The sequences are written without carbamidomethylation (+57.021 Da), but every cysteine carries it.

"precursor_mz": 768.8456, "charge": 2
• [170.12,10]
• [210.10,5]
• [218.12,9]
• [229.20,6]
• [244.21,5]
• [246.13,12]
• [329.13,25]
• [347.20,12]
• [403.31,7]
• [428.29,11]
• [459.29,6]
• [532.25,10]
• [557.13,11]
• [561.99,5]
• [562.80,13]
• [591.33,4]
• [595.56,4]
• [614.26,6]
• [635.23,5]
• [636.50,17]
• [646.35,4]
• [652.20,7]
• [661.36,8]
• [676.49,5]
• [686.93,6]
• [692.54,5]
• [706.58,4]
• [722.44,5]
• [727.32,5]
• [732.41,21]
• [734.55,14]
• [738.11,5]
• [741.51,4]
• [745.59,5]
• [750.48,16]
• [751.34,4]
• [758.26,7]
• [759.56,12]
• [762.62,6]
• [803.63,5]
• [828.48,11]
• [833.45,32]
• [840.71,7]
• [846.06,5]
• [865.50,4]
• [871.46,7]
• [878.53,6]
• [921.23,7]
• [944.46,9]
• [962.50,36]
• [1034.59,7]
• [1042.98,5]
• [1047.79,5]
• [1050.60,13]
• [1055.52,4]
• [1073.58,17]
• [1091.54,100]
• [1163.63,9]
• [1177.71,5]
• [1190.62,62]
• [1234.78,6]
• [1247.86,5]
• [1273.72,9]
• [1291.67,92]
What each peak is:
| m/z | ion |
|---|---|
| 218.12 | a2 |
| 229.20 | b2-NH3 |
| 246.13 | b2 |
| 329.13 | b3-H2O |
| 347.20 | b3 |
| 403.31 | y3 |
| 428.29 | b4-H2O |
| 532.25 | y4 |
| 646.35 | y11++ |
| 661.36 | y5 |
| 732.41 | y6 |
| 833.45 | y7 |
| 944.46 | y8-H2O |
| 962.50 | y8 |
| 1073.58 | y9-H2O |
| 1091.54 | y9 |
| 1190.62 | y10 |
| 1273.72 | y11-H2O |
| 1291.67 | y11 |
Peptide call: NMTVEETAEEVER
Chance of being right: 99%
Molecular formula: C61H101N17O27S
Monoisotopic mass: 1535.6774 Da
Bond coverage: 9 of 12
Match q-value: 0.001

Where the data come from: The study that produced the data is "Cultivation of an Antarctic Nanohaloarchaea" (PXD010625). Recorded for this sample: run type: fraction series; organism: Candidatus Nanohaloarchaeum antarcticus with Halorubrum lacusprofundi (enrichment co-culture); material: cells (whole cell protein extract); extract: SDS-PAGE gel slice, in-gel trypsin digest; fraction: gel slice 175-315 kDa. Enzyme: trypsin. Mass spectrometer used: Orbitrap Fusion Lumos. Fragments were measured at unit resolution, so match them within 0.5 m/z.